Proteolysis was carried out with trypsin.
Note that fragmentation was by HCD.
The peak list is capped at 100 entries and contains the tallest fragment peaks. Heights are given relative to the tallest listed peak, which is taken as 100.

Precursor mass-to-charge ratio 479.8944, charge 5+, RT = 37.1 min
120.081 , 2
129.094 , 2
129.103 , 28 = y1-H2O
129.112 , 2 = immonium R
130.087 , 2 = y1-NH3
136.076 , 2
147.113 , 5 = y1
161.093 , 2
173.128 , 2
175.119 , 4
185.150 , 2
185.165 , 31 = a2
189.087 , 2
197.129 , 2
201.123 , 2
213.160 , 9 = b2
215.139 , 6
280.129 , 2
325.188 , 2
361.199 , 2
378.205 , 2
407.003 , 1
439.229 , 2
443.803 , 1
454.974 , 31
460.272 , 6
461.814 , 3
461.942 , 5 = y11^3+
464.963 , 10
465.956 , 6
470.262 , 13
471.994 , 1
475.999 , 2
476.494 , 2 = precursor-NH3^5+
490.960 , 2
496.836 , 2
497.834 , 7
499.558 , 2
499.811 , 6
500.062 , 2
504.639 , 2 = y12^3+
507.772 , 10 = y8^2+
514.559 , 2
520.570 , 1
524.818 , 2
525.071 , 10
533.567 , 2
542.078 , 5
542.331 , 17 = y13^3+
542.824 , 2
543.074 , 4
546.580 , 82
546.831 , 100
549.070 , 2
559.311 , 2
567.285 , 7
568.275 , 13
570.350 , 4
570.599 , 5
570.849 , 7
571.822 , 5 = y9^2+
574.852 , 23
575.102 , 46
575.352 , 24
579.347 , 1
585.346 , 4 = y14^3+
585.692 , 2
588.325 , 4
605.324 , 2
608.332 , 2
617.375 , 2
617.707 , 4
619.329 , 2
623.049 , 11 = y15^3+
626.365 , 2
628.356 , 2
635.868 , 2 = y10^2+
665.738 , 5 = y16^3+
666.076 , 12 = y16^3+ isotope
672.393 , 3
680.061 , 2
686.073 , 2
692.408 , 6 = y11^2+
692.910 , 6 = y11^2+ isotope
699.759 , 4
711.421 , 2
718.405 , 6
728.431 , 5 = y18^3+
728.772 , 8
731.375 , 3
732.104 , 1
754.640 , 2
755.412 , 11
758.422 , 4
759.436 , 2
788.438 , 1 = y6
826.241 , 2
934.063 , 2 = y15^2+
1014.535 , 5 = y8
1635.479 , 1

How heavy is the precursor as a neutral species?
Taking the proton mass 1.00728 off the m/z and then multiplying by 5 gives 2394.436 Da.

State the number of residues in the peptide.
Length: 20 residues.

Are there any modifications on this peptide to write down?
No modifications to list.

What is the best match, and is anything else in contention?
1) VLSTKIEIKLKKPEAVRWEK 99%